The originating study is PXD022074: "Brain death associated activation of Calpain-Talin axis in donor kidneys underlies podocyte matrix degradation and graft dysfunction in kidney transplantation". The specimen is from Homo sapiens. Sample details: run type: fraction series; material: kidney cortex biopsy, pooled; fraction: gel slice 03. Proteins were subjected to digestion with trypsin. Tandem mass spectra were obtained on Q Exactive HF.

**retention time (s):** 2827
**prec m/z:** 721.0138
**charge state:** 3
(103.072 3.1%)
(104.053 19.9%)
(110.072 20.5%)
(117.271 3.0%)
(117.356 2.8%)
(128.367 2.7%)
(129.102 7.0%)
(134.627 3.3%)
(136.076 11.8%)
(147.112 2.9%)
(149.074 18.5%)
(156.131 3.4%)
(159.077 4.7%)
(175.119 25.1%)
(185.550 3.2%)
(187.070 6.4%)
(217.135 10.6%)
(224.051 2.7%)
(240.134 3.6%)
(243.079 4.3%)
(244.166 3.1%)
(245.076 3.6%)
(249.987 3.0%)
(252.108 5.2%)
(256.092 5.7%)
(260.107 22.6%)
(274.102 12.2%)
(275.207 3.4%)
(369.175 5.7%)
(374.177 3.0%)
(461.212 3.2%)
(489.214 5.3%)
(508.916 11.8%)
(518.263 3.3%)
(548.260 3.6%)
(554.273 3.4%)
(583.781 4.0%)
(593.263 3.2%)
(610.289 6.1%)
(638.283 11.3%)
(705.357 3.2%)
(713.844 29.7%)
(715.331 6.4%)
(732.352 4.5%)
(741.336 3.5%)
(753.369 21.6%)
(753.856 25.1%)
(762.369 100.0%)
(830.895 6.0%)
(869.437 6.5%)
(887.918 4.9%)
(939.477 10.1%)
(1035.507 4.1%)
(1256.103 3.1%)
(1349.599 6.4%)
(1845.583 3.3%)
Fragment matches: [(175.12, "y1"), (1035.51, "y8"), (518.26, "y8 2+"), (583.78, "y9 2+"), (713.84, "y11 2+"), (762.37, "y12 2+"), (830.90, "y13 2+"), (887.92, "y14 2+"), (187.07, "b2"), (274.10, "b3"), (638.28, "b6"), (753.37, "y12-H2O 2+"), (753.86, "y12-NH3 2+"), (256.09, "b3-H2O"), (369.18, "b4-H2O"), (741.34, "b13-H2O 2+"), (159.08, "a2"), (610.29, "a6"), (715.33, "prec-NH3 3+"), (252.11, "int NH"), (489.21, "int PPYM"), (104.05, "imm M"), (110.07, "imm H"), (136.08, "imm Y")]
Shortlist:
- DASLNHPPYMPYLESRDR | 90%
PTMs: none | Chemical formula: C94H141N27O30S | Share of listed intensity explained: 67% | Backbone bonds with an ion: 9 of 17 | Protein's organism: Homo sapiens | Observed mass: 2160.020 Da | Residues the ladder does not order: D1-A2, P8-Y9, P11-D17